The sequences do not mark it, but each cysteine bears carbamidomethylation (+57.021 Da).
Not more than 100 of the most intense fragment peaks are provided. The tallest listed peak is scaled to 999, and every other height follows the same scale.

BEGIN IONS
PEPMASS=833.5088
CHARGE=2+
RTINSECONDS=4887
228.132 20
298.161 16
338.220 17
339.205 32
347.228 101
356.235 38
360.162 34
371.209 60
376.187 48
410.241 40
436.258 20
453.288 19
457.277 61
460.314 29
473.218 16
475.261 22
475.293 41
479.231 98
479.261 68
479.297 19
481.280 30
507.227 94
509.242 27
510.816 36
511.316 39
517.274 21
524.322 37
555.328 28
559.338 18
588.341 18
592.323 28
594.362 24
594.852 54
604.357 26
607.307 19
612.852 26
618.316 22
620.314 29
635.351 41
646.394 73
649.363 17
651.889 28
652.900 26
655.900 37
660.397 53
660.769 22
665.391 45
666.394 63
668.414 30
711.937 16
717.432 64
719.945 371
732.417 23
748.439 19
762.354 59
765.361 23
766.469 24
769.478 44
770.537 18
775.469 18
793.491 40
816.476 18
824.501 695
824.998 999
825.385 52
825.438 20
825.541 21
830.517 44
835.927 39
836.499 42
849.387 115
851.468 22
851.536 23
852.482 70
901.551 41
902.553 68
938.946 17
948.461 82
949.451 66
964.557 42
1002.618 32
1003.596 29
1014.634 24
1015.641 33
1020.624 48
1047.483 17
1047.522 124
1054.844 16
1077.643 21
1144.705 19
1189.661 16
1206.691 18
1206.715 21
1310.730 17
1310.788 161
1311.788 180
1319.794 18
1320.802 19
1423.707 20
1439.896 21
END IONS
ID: QVKPAQLALAWLLSK (65%) / QVKPAQLALAWILSK (35%)
The I/L forms fit the peaks equally well.
Observed mass: 1665.003 Da
Ion assignments for the first candidate: {"824.998": "p-NH3++", "824.501": "p-H2O++", "719.945": "y13++", "1311.788": "y12 isotope", "1310.788": "y12", "347.228": "y3", "646.394": "y5", "717.432": "y6", "371.209": "int(LAW)", "594.852": "b11-H2O++", "660.397": "b12++", "1020.624": "b10", "830.517": "y7", "769.478": "y14++", "836.499": "b8", "635.351": "b6-NH3", "901.551": "y8", "475.293": "b9++", "410.241": "b8-NH3++", "511.316": "b10++ isotope", "356.235": "b3", "655.900": "y12++", "524.322": "b5", "510.816": "b10++", "1002.618": "b10-H2O", "339.205": "b3-NH3", "481.280": "int(PAQLA)", "460.314": "y4", "1003.596": "b10-NH3", "651.889": "b12-NH3++", "1014.634": "y9", "594.362": "int(PAQLAL)", "228.132": "b2", "436.258": "b4-NH3", "453.288": "b4", "1320.802": "b12 isotope", "748.439": "b7-NH3", "1206.691": "b11", "1319.794": "b12", "338.220": "b3-H2O", "1189.661": "b11-NH3"}

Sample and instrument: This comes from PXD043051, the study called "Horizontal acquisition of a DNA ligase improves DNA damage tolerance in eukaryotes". Taxon: Adineta vaga. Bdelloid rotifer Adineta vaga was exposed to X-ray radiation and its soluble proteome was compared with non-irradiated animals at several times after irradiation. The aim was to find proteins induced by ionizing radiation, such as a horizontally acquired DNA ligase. Experimental condition: material: whole animal soluble protein extract. The digestion used trypsin. Tandem mass spectra were obtained on timsTOF Pro.